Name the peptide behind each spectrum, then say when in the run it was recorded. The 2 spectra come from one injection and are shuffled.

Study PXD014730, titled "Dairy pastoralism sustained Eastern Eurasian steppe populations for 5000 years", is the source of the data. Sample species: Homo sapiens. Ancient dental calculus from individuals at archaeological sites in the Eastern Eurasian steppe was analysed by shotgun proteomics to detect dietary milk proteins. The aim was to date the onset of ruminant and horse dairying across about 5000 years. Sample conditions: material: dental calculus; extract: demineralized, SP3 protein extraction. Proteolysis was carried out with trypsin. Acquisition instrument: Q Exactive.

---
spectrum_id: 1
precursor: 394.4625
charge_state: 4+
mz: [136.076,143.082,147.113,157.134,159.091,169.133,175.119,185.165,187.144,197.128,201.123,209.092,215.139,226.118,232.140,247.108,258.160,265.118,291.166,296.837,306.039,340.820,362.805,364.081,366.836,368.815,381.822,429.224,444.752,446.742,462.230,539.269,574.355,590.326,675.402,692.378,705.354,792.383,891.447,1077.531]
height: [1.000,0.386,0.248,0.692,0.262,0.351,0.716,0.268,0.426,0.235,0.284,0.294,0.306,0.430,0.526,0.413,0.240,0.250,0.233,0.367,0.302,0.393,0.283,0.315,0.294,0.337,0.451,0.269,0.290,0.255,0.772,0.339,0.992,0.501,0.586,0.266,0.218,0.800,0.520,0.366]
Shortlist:
- AAINKWVSN(deam)KTEGR (very high)
Peak assignments: y1 175.119, y2 232.140, y4 462.230, y5 590.326, y6 705.354, y7 792.383, y8 891.447, y9 1077.531, y9++ 539.269, b2 143.082, int(NKW) 429.224, Imm-W 159.091
RT (min): 35.5

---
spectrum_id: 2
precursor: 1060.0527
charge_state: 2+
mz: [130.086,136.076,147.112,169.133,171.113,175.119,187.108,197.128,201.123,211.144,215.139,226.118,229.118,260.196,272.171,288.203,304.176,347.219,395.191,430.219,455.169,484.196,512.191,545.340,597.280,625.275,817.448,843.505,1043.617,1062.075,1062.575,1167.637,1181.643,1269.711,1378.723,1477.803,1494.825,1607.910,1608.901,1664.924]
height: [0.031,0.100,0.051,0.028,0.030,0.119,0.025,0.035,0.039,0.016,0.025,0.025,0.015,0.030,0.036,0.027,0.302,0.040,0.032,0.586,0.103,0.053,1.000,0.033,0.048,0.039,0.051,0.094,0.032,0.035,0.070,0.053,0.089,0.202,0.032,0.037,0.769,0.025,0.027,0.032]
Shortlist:
- RFC(triox)GLPQPETVGQLGTVLR (high)
Peak assignments: y1 175.119, y2 288.203, y5 545.340, y8 843.505, y10 1043.617, y12 1269.711, y14 1494.825, y15 1607.910, y16 1664.924, b2 304.176, b3 455.169, b4 512.191, b5 625.275, y14-NH3 1477.803, a4 484.196, a5 597.280, int(GL) 171.113, int(TV) 201.123, int(LP) 211.144, int(PQ) 226.118, y15 isotope 1608.901
RT (min): 77.2